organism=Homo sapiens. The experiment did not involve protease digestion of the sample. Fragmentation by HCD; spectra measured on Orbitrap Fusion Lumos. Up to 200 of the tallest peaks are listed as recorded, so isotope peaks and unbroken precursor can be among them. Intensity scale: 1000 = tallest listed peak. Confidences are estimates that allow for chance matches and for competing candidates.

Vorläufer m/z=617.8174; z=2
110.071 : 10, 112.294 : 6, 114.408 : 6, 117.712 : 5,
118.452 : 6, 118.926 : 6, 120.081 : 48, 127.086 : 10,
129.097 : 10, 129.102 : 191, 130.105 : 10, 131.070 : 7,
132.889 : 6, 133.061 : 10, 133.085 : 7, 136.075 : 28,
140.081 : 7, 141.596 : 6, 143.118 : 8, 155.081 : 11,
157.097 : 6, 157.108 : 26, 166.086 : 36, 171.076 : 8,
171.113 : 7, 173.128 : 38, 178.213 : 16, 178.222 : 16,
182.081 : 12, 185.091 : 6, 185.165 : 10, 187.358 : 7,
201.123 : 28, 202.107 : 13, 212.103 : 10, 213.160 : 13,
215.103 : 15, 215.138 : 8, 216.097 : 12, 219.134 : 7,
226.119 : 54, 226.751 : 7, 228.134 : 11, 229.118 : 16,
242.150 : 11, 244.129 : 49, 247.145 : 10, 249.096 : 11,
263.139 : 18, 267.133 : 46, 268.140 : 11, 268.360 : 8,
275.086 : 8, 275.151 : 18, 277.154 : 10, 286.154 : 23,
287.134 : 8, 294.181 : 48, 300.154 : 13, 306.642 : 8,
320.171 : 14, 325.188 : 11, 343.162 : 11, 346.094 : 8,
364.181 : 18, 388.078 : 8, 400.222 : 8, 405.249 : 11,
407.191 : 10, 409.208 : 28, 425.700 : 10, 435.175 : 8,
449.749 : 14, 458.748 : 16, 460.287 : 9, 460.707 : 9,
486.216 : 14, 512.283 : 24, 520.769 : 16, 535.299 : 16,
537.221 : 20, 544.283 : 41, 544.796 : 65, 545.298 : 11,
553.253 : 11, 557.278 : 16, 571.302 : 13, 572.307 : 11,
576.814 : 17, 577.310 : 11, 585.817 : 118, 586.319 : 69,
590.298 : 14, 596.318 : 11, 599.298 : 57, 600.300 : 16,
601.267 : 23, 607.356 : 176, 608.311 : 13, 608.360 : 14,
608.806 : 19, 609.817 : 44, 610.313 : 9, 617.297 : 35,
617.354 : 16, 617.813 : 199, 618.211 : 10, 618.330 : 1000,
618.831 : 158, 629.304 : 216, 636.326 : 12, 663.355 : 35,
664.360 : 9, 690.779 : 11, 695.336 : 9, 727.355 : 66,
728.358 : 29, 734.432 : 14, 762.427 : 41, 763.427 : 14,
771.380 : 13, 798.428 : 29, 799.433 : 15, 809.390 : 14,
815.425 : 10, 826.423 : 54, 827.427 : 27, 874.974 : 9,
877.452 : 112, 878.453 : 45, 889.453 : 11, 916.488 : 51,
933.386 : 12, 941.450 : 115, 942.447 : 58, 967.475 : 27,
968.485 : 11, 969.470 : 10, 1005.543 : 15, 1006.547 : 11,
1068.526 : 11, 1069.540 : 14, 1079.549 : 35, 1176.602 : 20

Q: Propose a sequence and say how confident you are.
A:
- (pyro)-QRM(ox)AIQVDKF: firm, 99%

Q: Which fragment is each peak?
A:
* 166.086 = y1+
* 294.181 = y2+
* 409.208 = y3+
* 268.140 = b2+
* 486.216 = b4+
* 599.298 = b5+
* 300.154 = b5++
* 727.355 = b6+
* 364.181 = b6++
* 826.423 = b7+
* 941.450 = b8+
* 1069.540 = b9+
* 277.154 = y2-NH3+
* 535.299 = b5-CH4SO+
* 663.355 = b6-CH4SO+
* 762.427 = b7-CH4SO+
* 809.390 = b7-NH3+
* 877.452 = b8-CH4SO+
* 1005.543 = b9-CH4SO+
* 571.302 = a5+
* 798.428 = a7+
* 585.817 = prec-CH4SO++
* 608.806 = prec-H2O++
* 617.813 = prec++
* 343.162 = internal-QVD
* 120.081 = imm(F)
* 586.319 = prec-CH4SO++ isotope
* 600.300 = b5+ isotope
* 664.360 = b6-CH4SO+ isotope
* 728.358 = b6+ isotope
* 763.427 = b7-CH4SO+ isotope
* 799.433 = a7+ isotope
* 827.427 = b7+ isotope
* 878.453 = b8-CH4SO+ isotope
* 942.447 = b8+ isotope
* 1006.547 = b9-CH4SO+ isotope
Probably co-isolated: RYPPDIRATF (2+, m/z 618.33): y2+ 267.133, b2+ 320.171, y5+ 607.356, b5+ 629.304, y8+ 916.488, y9+ 1079.549